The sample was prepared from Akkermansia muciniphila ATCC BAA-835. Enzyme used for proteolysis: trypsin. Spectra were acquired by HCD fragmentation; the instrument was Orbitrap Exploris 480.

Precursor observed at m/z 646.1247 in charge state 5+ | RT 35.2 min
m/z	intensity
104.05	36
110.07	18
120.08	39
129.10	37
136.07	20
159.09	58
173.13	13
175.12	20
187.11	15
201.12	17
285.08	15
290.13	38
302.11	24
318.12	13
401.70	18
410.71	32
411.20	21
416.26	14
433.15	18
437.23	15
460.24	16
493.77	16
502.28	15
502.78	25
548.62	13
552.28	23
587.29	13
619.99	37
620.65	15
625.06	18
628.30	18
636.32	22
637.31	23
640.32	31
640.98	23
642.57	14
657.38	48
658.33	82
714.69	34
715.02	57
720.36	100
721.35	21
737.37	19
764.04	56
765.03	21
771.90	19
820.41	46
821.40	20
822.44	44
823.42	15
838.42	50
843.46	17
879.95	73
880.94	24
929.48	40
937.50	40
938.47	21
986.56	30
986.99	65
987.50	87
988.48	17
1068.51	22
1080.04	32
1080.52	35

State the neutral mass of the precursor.
3225.587 Da, the result of (m/z minus 1.00728) times 5.

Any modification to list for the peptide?
No, none.

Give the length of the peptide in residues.
28 residues in total.

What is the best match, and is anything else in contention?
QRFGFTTVMWDVDTNDWRKPGSSVVAAR
Estimated probability: 99%

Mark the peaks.
104.05 imm. M | 120.08 imm. F | 159.09 imm. W | 173.13 int(TV-CO) | 175.12 y1 | 187.11 int(SV) | 201.12 int(TV) | 302.11 int(WD) | 410.71 b7-H2O^2 | 411.20 b7-NH3^2 | 416.26 y4 | 460.24 b8-H2O^2 | 548.62 y15^3 | 619.99 y17^3 | 636.32 b5 | 657.38 y12^2 | 658.33 y18^3 | 720.36 y19^3 | 737.37 b6 | 764.04 y20^3 | 820.41 b7-H2O | 821.40 b7-NH3 | 822.44 y15^2 | 838.42 b7 | 843.46 y9 | 879.95 y16^2 | 929.48 y17^2 | 937.50 b8 | 986.99 y18^2 | 987.50 y18^2 M+1 | 1080.04 y19^2